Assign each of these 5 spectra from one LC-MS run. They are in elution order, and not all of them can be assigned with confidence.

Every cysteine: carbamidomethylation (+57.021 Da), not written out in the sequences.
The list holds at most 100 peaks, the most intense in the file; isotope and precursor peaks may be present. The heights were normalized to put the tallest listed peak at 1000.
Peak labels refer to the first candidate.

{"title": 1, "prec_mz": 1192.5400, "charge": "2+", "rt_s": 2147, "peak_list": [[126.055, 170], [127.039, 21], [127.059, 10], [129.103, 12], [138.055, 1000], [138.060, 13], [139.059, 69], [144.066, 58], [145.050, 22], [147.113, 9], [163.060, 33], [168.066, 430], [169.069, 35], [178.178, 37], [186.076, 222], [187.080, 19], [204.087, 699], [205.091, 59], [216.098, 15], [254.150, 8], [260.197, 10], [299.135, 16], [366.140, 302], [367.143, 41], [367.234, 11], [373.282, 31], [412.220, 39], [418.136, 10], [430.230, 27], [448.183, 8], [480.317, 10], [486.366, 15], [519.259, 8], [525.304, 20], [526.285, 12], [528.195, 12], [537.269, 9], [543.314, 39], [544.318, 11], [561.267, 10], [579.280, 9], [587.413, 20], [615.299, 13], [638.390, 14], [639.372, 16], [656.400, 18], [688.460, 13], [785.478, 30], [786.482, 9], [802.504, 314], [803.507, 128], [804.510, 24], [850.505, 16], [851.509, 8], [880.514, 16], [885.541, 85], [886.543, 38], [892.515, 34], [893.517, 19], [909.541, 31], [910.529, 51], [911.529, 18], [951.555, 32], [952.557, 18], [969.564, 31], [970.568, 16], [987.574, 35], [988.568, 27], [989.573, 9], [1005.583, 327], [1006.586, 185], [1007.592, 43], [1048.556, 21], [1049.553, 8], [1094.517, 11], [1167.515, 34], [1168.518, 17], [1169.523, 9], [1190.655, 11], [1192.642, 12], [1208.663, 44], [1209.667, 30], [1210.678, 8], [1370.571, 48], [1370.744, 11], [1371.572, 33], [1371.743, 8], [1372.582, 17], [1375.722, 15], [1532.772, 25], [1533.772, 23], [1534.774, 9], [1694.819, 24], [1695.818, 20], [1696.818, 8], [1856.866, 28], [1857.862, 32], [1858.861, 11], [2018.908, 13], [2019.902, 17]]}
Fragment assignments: y2 +LK = 260.197, y3 +L = 373.282, y4 +I = 486.366, y5 +T = 587.413, y6 +T = 688.460, b2 +NT = 216.098, b4 +TI = 430.230, b5 +L = 543.314, b6 +L = 656.400, y1-H2O = 129.103, b3-H2O = 299.135, b4-H2O = 412.220, b5-H2O = 525.304, b5-NH3 = 526.285, b6-H2O = 638.390, b6-NH3 = 639.372, ox HexNAc fragment = 138.055, ox HexNAc fragment = 144.066, ox HexNAc-2H2O = 168.066, ox HexNAc-H2O = 186.076, ox HexNAc = 204.087, ox HexHexNAc = 366.140, ox Hex2HexNAc = 528.195, Y0 = 802.504, Y1 = 1005.583, Y2 = 1208.663, Y4 = 1532.772, Y5 = 1694.819, ox HexNAc fragment isotope = 139.059, ox HexNAc-2H2O isotope = 169.069, ox HexNAc-H2O isotope = 187.080, ox HexNAc isotope = 205.091, ox HexHexNAc isotope = 367.143, b5 isotope = 544.318, Y0 isotope = 803.507, Y0 2nd isotope = 804.510, Y1 isotope = 1006.586, Y1 2nd isotope = 1007.592, Y2 isotope = 1209.667, Y2 2nd isotope = 1210.678, Y4 isotope = 1533.772, Y4 2nd isotope = 1534.774, Y5 isotope = 1695.818, Y5 2nd isotope = 1696.818
Matches:
#1 N(HexNAc3Hex6)TTILLK (90%)
Mods: an N-glycan of composition HexNAc3Hex6 on N1 | Bond coverage: 6 of 6 | Observed mass: 2383.065 Da

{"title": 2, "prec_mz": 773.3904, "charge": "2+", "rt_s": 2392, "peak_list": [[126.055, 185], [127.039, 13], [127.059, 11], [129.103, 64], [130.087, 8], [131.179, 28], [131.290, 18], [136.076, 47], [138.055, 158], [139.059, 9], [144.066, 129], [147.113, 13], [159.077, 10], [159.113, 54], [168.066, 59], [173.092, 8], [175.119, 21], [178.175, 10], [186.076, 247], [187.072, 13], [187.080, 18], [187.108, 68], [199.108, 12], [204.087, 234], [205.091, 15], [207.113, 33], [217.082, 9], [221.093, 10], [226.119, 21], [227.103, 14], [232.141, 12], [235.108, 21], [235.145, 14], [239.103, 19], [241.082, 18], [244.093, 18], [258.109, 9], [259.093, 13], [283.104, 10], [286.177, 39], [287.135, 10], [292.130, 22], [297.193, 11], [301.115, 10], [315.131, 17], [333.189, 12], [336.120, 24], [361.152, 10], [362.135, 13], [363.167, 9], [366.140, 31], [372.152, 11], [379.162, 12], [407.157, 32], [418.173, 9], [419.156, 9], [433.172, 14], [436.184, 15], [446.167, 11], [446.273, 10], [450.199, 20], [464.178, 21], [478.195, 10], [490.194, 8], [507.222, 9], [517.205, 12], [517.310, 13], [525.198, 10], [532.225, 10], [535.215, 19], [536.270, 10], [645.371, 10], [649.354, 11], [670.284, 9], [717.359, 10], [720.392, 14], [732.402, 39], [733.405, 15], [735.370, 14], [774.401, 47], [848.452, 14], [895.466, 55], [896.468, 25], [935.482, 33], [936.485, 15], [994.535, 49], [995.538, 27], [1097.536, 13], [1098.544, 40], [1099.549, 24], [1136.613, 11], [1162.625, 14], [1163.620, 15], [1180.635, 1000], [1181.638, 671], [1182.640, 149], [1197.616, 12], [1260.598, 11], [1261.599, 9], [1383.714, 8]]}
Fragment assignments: y1 +R = 175.119, y2 +G = 232.141, y3 +T = 333.189, y4 +I = 446.273, y5 +A = 517.310, y7 +SQ = 732.402, y8 +Y = 895.466, y9 +V = 994.535, b2 +SV = 187.108, b3 +V = 286.177, b7 = 735.370, b8 +I = 848.452, a2 = 159.113, ox HexNAc fragment = 138.055, ox HexNAc fragment = 144.066, ox HexNAc-2H2O = 168.066, ox HexNAc-H2O = 186.076, ox HexNAc = 204.087, ox HexHexNAc = 366.140, Y0 = 1180.635, internal-TG = 159.077, internal-SQA = 287.135, internal-YSQ-H2O = 361.152, internal-YSQ = 379.162, internal-YSQA = 450.199, Y immonium = 136.076, ox HexNAc fragment isotope = 139.059, ox HexNAc-H2O isotope = 187.080, ox HexNAc isotope = 205.091, y7 isotope = 733.405, y8 isotope = 896.468, y9 isotope = 995.538, Y0 isotope = 1181.638, Y0 2nd isotope = 1182.640
Matches:
#1 SVVYSQAITGR with O-linked sugar of composition HexNAc1Hex1 (+365.132 Da); the site is not settled (90%)
Observed mass: 1544.766 Da

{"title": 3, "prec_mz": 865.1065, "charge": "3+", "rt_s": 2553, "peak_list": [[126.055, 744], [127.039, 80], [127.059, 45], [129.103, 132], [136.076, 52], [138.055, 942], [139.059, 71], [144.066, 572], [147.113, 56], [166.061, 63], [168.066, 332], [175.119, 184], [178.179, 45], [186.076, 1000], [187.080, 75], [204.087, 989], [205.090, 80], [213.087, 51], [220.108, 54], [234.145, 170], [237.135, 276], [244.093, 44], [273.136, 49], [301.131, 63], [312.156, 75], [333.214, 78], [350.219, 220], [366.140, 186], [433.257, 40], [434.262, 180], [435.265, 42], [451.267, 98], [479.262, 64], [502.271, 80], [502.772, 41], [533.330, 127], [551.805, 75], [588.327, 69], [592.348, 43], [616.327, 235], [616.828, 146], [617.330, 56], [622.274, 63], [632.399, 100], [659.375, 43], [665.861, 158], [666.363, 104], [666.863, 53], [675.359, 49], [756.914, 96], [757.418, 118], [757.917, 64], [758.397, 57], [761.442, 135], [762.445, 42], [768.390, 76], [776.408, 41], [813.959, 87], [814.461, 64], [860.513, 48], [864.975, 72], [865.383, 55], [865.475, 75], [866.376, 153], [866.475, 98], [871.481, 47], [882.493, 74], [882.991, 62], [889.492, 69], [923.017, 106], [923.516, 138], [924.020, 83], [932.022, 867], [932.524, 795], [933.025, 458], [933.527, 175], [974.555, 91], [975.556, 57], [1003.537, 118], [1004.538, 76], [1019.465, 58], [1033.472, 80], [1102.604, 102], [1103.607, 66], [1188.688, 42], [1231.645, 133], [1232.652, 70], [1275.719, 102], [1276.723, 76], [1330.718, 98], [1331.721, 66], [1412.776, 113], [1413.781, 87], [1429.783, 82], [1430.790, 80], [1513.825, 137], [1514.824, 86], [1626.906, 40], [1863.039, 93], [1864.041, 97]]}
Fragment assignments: y1 +K = 147.113, y2 +S = 234.145, y3 +V = 333.214, y4 +T = 434.262, y5 +V = 533.330, y6 +V = 632.399, y7 +E = 761.442, y8 +V = 860.513, y9 +N = 974.555, y11 +TL = 1188.688, y12 +S = 1275.719, y13 +H = 1412.776, y14 +T = 1513.825, y14++ = 757.418, y15 +L = 1626.906, y15++ = 813.959, y16++ +H = 882.493, b2 +VH = 237.135, b3 +L = 350.219, b4 +T = 451.267, b5 +H = 588.327, b6 +S = 675.359, b7 +T = 776.408, b8 +L = 889.492, b9 +N = 1003.537, b9++ = 502.271, b10 +V = 1102.604, b10++ = 551.805, b11 +E = 1231.645, b11++ = 616.327, b12 +V = 1330.718, b12++ = 665.861, b13 +V = 1429.783, y1-H2O = 129.103, y9-NH3++ = 479.262, b4-H2O = 433.257, b7-H2O = 758.397, b8-H2O = 871.481, b14-H2O++ = 756.914, ox HexNAc fragment = 138.055, ox HexNAc fragment = 144.066, ox HexNAc-2H2O = 168.066, ox HexNAc-H2O = 186.076, ox HexNAc = 204.087, ox HexHexNAc = 366.140, Y0++ = 932.022, Y0 = 1863.039, ox HexNAc fragment isotope = 139.059, ox HexNAc-H2O isotope = 187.080, ox HexNAc isotope = 205.090, y4 isotope = 435.265, b9++ isotope = 502.772, b11++ isotope = 616.828, b11++ 2nd isotope = 617.330, b12++ isotope = 666.363, b12++ 2nd isotope = 666.863, y14++ isotope = 757.917, y7 isotope = 762.445, y15++ isotope = 814.461, y16++ isotope = 882.991, Y0++ isotope = 932.524, Y0++ 2nd isotope = 933.025, Y0++ 3rd isotope = 933.527, y9 isotope = 975.556, b9 isotope = 1004.538, b10 isotope = 1103.607, b11 isotope = 1232.652, y12 isotope = 1276.723, b12 isotope = 1331.721, y13 isotope = 1413.781, b13 isotope = 1430.790, y14 isotope = 1514.824, Y0 isotope = 1864.041
Matches:
#1 VHLTHSTLNVEVVTVSK with O-linked sugar of composition HexNAc2Hex2 (+730.264 Da) (unlocalised) (90%)
Observed mass: 2592.298 Da

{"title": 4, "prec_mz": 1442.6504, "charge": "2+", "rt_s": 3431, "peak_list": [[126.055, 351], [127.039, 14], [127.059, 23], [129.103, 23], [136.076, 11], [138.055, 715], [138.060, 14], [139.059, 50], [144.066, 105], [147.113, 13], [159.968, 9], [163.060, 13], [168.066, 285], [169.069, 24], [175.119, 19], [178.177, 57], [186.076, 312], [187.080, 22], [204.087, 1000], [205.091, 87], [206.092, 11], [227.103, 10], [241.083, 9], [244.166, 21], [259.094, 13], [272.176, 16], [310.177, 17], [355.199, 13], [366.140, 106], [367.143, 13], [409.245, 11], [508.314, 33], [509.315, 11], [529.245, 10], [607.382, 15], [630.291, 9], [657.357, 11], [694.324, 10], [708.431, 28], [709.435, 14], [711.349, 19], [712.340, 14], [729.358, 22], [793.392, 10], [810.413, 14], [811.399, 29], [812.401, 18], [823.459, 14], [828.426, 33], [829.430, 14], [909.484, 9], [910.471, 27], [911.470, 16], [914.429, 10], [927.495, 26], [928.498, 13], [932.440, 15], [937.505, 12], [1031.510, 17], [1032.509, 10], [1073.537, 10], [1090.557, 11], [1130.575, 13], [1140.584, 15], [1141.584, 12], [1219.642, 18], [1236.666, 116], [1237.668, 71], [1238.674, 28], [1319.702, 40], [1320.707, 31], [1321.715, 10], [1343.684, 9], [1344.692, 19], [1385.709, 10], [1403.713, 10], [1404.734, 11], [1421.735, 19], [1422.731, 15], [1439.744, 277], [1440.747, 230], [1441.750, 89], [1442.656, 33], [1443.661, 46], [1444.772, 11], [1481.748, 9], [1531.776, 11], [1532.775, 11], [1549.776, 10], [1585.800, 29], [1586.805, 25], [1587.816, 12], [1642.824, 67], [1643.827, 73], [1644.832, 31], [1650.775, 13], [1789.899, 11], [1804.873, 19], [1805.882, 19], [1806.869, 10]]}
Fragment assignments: y1 +K = 147.113, y2 +Y = 310.177, y3 +V = 409.245, y4 +V = 508.314, y5 +V = 607.382, y6 +T = 708.431, y7 +D = 823.459, y8 +N = 937.505, b4 = 529.245, b6 +TV = 729.358, b7 +V = 828.426, b8 +V = 927.495, b9 +Y = 1090.557, y1-H2O = 129.103, b6-H2O = 711.349, b7-H2O = 810.413, b7-NH3 = 811.399, b8-NH3 = 910.471, a2 = 272.176, ox HexNAc fragment = 138.055, ox HexNAc fragment = 144.066, ox HexNAc-2H2O = 168.066, ox HexNAc-H2O = 186.076, ox HexNAc = 204.087, ox HexHexNAc = 366.140, Y0 = 1236.666, Y1 = 1439.744, Y1+Fuc = 1585.800, Y2 = 1642.824, Y3 = 1804.873, Y immonium = 136.076, ox HexNAc fragment isotope = 139.059, ox HexNAc-2H2O isotope = 169.069, ox HexNAc-H2O isotope = 187.080, ox HexNAc isotope = 205.091, ox HexNAc 2nd isotope = 206.092, ox HexHexNAc isotope = 367.143, y4 isotope = 509.315, y6 isotope = 709.435, b7-NH3 isotope = 812.401, b7 isotope = 829.430, b8-NH3 isotope = 911.470, b8 isotope = 928.498, Y0 isotope = 1237.668, Y0 2nd isotope = 1238.674, Y1 isotope = 1440.747, Y1 2nd isotope = 1441.750, Y1+Fuc isotope = 1586.805, Y1+Fuc 2nd isotope = 1587.816, Y2 isotope = 1643.827, Y2 2nd isotope = 1644.832, Y3 isotope = 1805.882
Matches:
#1 WIN(HexNAc5Hex3Fuc1)DTVVVYK (90%)
Mods: an N-glycan of composition HexNAc5Hex3Fuc1 on N3 | Bond coverage: 8 of 9 | Species: Mus musculus | Observed mass: 2883.286 Da

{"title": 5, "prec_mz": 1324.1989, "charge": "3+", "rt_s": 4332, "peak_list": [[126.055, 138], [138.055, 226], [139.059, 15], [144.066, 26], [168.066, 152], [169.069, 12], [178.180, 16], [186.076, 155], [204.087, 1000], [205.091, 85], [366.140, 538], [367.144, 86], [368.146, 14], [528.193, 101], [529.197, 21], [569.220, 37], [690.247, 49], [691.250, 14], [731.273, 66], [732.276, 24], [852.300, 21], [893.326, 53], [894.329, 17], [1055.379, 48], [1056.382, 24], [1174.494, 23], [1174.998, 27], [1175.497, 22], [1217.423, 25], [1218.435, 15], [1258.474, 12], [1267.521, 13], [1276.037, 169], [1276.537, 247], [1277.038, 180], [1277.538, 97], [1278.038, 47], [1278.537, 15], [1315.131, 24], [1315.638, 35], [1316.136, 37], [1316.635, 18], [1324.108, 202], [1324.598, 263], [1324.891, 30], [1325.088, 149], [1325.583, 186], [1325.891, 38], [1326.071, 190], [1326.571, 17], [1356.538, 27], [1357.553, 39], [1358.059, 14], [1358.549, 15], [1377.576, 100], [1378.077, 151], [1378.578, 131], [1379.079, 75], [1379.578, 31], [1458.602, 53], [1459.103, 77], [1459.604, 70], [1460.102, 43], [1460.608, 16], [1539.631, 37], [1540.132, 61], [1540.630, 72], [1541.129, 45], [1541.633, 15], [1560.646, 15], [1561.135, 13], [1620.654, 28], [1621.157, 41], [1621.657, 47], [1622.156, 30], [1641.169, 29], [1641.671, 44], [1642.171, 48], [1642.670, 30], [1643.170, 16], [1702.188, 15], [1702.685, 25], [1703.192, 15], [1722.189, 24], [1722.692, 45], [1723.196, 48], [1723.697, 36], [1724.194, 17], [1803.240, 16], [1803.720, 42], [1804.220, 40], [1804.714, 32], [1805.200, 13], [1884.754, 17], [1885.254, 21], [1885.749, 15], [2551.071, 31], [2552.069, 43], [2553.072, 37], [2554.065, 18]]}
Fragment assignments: nothing assigned
Matches: none found
Observed mass: 3969.575 Da

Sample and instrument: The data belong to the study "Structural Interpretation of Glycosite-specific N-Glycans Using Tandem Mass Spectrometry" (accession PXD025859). The study develops StrucGP, an algorithm for interpreting site-specific N-glycan structures on intact glycopeptides from tandem mass spectra. Intact glycopeptides from mouse brain, Drosophila cells and a mixture of four standard glycoproteins were analysed, using different combinations of desalting and enrichment columns and exoglycosidase digestions (sialidase, fucosidase, hexosaminidase, galactosidase) to validate the structure assignments. Sample conditions: organism: Mus musculus; material: brain; treatment: sialidase. Cleavage enzyme: trypsin. Fragment spectra were generated by HCD and measured on Orbitrap Fusion Lumos.